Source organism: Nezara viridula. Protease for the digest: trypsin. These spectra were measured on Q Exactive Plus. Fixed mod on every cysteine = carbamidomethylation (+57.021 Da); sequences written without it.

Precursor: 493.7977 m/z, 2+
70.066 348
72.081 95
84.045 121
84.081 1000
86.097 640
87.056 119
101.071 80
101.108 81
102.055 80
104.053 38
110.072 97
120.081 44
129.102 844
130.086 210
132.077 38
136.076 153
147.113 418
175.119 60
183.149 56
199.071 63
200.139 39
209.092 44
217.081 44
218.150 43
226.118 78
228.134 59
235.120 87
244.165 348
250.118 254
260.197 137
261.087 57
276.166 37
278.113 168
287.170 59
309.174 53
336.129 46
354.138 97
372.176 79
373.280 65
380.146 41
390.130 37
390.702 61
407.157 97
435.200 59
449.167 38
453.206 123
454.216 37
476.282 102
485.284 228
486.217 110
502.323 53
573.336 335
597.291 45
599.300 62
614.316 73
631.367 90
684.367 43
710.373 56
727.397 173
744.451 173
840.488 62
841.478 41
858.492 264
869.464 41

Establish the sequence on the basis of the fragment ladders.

Precursor at m/z 493.7977 and 2+, hence neutral mass 985.581 Da.

y ions: C-terminus first, starting mass water plus a proton (19.018):
y1 147.113: +128.095 = K
y2 260.197: +113.084 = L/I
y3 373.280: +113.083 = L/I
y4 502.323: +129.043 = E
y5 631.367: +129.044 = E
y6 744.451: +113.084 = L/I
y7 858.492: +114.041 = N
Gap between the last y ion and the whole peptide (MH+): 128.10 = K

Start at 1.007 (a proton) and follow the b series from the N-terminus:
b? 614.316: +613.309 = a gap that this step does not resolve
b? 727.397: +113.081 = L/I
b? 840.488: +113.091 = L/I
MH+ minus water minus the last b ion: 128.09 = K

Matched to KNIEEIIK, 985.581 Da calc. The masses do not tell L from I, so that choice is not read from the ladders.

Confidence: 0.99
Ions assigned: y1+ = 147.11 | y2+ = 260.20 | y3+ = 373.28 | y4+ = 502.32 | y5+ = 631.37 | y6+ = 744.45 | y7+ = 858.49 | b5+ = 614.32 | b6+ = 727.40 | b7+ = 840.49 | y1-H2O+ = 129.10 | y1-NH3+ = 130.09 | b2-NH3+ = 226.12 | b5-NH3+ = 597.29 | b6-NH3+ = 710.37 | a1+ = 101.11 | precursor-NH3++ = 485.28 | internal IEE = 372.18 | internal NIEE = 486.22 | E-H2O immonium = 84.05 | K-NH3 immonium = 84.08 | L/I immonium = 86.10 | N immonium = 87.06 | E immonium = 102.06
Probably mixed in: ESHVPINQPSLTR (3+), giving y1+ = 175.12 | b2+ = 217.08 | y2+ = 276.17 | b3+ = 354.14 | b4+ = 453.21 | y4+ = 476.28 | y5+ = 573.34